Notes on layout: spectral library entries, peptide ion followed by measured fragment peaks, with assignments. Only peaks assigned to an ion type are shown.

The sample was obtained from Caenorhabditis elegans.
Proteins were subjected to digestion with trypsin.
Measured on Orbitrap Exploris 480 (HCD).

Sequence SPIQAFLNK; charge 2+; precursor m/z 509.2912
120.080 56 imm(F)
129.101 100 y1-H2O
130.086 27 y1-NH3
147.112 45 y1
157.096 100 a2
185.091 69 b2
228.134 23 int LN
242.148 22 int IQ
261.155 46 y2
339.202 29 int PIQ
347.172 17 int QAF
374.239 29 y3
460.253 20 int IQAF
465.772 59 y8++
500.285 18 precursor-H2O++
592.337 40 y5
703.375 42 y6-NH3
720.404 61 y6
833.485 50 y7
Confidence: secure